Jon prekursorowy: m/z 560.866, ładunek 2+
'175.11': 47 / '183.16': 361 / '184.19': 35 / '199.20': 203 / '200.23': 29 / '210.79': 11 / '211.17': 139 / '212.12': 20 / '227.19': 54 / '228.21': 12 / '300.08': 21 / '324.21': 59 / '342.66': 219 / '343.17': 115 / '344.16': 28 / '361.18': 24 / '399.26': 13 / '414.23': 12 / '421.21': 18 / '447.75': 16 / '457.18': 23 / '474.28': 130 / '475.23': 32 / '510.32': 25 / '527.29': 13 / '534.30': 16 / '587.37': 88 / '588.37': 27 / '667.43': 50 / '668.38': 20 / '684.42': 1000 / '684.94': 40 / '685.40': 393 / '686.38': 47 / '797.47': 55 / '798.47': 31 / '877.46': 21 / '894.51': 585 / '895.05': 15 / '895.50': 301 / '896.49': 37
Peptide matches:
- LLPLPILWR (high, 99%)
Modified residues: none
Elemental formula: C57H93N13O10
Calculated mass: 1119.7168 Da
Backbone bonds with an ion: 7 of 8
From protein: Glycosyl transferase, family 2 (Tery_2525, Q111U4)
Position in protein: 209-217
Species: Trichodesmium erythraeum
Residues whose order the peaks leave open: none
Fragment assignments: {"y1": 175.11, "y2": 361.18, "y3": 474.28, "y4": 587.37, "y5": 684.42, "y5²⁺": 342.66, "y6": 797.47, "y7": 894.51, "b2": 227.19, "b3": 324.21, "y2-H2O": 343.17, "y3-NH3": 457.18, "y5-NH3": 667.43, "y7-NH3": 877.46, "a2": 199.20, "y3 M+1": 475.23, "y4 M+1": 588.37, "y5-NH3 M+1": 668.38, "y6 M+1": 798.47}

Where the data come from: Sample: Trichodesmium erythraeum IMS101. Recorded for this sample: strain: IMS101. The proteins had been digested by trypsin. The mass spectrometer used for acquisition was Orbitrap Fusion. Fragment tolerance: 0.5 m/z.